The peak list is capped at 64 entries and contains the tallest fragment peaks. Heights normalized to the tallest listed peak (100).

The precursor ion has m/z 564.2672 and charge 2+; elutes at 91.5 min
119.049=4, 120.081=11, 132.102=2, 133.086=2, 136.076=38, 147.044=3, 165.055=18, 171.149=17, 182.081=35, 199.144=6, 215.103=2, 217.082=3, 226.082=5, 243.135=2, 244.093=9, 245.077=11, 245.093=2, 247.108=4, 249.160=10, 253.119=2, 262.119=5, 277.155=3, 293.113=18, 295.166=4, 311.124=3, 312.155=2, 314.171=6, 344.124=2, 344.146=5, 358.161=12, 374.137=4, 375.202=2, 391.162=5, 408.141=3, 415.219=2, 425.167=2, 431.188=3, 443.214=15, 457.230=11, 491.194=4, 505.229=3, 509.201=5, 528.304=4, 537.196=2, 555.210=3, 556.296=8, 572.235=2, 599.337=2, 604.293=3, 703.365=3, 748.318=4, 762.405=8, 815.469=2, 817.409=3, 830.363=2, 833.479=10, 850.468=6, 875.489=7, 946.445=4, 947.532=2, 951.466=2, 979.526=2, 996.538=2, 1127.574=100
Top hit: VVDEIFNEY
Estimated confidence: 99%
Other candidates: none
Mods: none | Chemical formula: C52H74N10O18 | Precursor mass error: +1.4 ppm | Bond coverage: 7 of 8 | From protein: RNA-splicing ligase RtcB homolog (RTCB, Q9Y3I0) | Location: 233-241 | Neutral mass: 1126.520 Da | Order taken from the database: none
Ions assigned: 120.081 imm(F), 136.076 imm(Y), 171.149 a2, 182.081 y1, 199.144 b2, 293.113 y2-H2O, 311.124 y2, 314.171 b3, 344.146 VDE internal, 358.161 DEI internal, 375.202 IFN internal, 391.162 FNE internal, 408.141 y3-NH3, 415.219 a4, 425.167 y3, 443.214 b4, 457.230 VDEI internal, 505.229 DEIF internal, 528.304 a5, 555.210 y4-NH3, 556.296 b5, 572.235 y4, 703.365 b6, 817.409 b7, 946.445 b8

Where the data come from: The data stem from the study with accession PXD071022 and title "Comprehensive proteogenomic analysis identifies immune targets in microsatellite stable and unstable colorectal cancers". The sample derives from Homo sapiens. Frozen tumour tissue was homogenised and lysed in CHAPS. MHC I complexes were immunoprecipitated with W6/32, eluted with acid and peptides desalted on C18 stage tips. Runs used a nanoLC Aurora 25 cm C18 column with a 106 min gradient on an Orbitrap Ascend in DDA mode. The analysis was done without digesting the sample with a protease. The instrument used was Orbitrap Ascend.